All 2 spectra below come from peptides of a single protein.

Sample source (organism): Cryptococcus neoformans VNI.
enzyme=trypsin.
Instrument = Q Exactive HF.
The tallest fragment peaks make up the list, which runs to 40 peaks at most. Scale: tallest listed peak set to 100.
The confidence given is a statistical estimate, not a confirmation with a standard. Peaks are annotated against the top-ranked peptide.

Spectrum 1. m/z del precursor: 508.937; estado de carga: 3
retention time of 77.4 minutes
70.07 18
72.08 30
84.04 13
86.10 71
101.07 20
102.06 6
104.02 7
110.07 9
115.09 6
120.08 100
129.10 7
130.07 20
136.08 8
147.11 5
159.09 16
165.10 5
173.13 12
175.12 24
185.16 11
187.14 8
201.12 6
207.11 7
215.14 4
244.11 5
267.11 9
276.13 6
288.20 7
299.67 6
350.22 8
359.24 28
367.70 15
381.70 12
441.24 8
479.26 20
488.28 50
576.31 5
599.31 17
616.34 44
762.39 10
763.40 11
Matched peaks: 175.12: y1+ | 288.20: y2+ | 359.24: y3+ | 488.28: y4+ | 616.34: y5+ | 763.40: y6+ | 350.22: b3+ | 479.26: b4+ | 576.31: b5+ | 762.39: b6+ | 381.70: b6++ | 599.31: y5-NH3+ | 299.67: y5-H2O++ | 185.16: a2+ | 267.11: int. HE | 276.13: int. FQ | 70.07: P immonium | 72.08: V immonium | 84.04: E-H2O immonium | 86.10: L/I immonium | 101.07: Q immonium | 102.06: E immonium | 110.07: H immonium | 120.08: F immonium | 159.09: W immonium
Plausible peptides:
1. LVHEPWFQEAIR - 99%

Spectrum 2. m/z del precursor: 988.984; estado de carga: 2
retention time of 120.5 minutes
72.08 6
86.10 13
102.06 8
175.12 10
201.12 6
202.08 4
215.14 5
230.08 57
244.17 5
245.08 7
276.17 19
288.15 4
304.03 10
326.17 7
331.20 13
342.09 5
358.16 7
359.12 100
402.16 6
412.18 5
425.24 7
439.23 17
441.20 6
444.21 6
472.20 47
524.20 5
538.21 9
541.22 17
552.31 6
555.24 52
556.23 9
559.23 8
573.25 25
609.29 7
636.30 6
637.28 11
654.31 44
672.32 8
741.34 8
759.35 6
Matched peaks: 175.12: y1+ | 276.17: y2+ | 439.23: y3+ | 552.31: y4+ | 230.08: b2+ | 359.12: b3+ | 472.20: b4+ | 573.25: b5+ | 672.32: b6+ | 759.35: b7+ | 342.09: b3-NH3+ | 555.24: b5-H2O+ | 654.31: b6-H2O+ | 741.34: b7-H2O+ | 202.08: a2+ | 444.21: a4+ | 201.12: int. TV | 215.14: int. LT | 245.08: int. DE | 288.15: int. TVS | 358.16: int. DEL | 72.08: V immonium | 86.10: L/I immonium | 102.06: E immonium
Plausible peptides:
1. NDELTVSPFTSSFLYTR - 99%

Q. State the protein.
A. Vacuolar protein (CNAG_01314, J9VKQ6).

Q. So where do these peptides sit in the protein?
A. LVHEPWFQEAIR (199-210), NDELTVSPFTSSFLYTR (412-428).

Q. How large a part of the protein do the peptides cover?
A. They account for 29 of the protein's 604 residues (5%).